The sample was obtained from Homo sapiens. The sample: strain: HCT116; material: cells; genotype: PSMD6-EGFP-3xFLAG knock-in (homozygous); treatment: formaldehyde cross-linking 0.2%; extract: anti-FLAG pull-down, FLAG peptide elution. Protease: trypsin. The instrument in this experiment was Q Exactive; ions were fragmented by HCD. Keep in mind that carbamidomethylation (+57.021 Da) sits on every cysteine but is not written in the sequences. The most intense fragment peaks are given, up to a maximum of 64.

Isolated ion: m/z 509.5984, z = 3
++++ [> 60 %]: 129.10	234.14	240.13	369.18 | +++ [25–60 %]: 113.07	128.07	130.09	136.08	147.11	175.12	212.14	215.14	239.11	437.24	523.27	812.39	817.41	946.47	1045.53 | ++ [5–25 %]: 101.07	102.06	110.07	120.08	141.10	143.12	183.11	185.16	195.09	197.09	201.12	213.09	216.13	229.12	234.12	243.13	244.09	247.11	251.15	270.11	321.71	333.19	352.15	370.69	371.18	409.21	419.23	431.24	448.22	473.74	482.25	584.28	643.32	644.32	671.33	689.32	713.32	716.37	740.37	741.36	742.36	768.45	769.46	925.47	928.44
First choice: [Delta:H(2)C(2)]-VNEIVETNRPDSK (confidence 0.80); anything else (confidence 0.20)
Identified fragments: 102.06 = E immonium, 129.10 = y1-H2O+, 130.09 = y1-NH3+, 147.11 = y1+, 201.12 = int. VE-CO, 212.14 = a2+, 213.09 = int. PD, 215.14 = int. EI-CO, 216.13 = y2-H2O+, 229.12 = int. VE, 234.14 = y2+, 240.13 = b2+, 243.13 = int. EI, 244.09 = int. NE, 352.15 = b3-NH3+, 369.18 = b3+, 409.21 = y7++, 473.74 = y8++, 523.27 = y9++, 716.37 = y6+, 817.41 = y7+, 925.47 = b8+, 928.44 = y8-H2O+, 946.47 = y8+, 1045.53 = y9+